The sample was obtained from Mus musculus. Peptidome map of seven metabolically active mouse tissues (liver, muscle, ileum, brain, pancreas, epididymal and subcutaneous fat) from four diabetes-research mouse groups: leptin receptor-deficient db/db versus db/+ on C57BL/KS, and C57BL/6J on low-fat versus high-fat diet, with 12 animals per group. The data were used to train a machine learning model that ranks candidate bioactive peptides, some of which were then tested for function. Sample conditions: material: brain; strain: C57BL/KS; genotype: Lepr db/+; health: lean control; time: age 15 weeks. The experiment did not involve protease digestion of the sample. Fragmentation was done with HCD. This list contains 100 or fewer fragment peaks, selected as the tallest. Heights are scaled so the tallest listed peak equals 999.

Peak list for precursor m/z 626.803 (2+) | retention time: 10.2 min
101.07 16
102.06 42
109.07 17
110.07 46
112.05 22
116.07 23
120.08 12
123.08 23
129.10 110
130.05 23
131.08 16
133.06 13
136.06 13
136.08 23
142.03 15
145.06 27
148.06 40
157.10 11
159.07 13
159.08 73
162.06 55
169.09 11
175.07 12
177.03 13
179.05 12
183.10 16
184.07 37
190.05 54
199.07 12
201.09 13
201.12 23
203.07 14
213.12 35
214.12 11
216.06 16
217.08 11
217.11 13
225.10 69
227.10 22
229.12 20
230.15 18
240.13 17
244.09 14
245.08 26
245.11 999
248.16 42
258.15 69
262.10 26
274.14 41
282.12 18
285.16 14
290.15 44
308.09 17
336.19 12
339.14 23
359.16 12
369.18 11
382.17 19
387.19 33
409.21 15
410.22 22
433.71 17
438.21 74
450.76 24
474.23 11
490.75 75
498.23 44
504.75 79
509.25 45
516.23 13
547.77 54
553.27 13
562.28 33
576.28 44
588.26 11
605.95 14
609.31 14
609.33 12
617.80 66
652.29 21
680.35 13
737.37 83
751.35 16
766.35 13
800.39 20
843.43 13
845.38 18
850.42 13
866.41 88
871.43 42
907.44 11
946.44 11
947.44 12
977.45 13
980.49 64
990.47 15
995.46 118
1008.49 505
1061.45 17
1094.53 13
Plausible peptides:
* TGVEEGARAHPE, 0.99
Mods: none | Molecular formula: C51H81N17O20 | Theoretical neutral mass: 1251.5844 Da | Cleavages seen: 11 of 11 | Protein match: Disintegrin and metalloproteinase domain-containing protein 10 (Adam10, O35598) | Residues: 188-199
Labelled peaks: 102.06 is imm(E), 110.07 is imm(H), 129.10 is internal GV-CO, 130.05 is y1-H2O, 131.08 is a2, 148.06 is y1, 157.10 is internal GV, 159.08 is b2, 201.12 is internal VE-CO, 227.10 is y2-H2O, 229.12 is internal VE, 230.15 is a3, 240.13 is b3-H2O, 245.11 is y2, 258.15 is b3, 369.18 is b4-H2O, 382.17 is y3, 387.19 is b4, 433.71 is y8^2, 498.23 is y9^2, 504.75 is b10^2, 516.23 is b5, 547.77 is y10^2, 553.27 is b11^2, 576.28 is y11^2, 609.31 is y5, 617.80 is precursor-H2O^2, 680.35 is y6, 737.37 is y7, 800.39 is b8, 843.43 is a9, 866.41 is y8, 871.43 is b9, 977.45 is y9-H2O, 980.49 is a10, 990.47 is b10-H2O, 995.46 is y9, 1008.49 is b10, 1094.53 is y10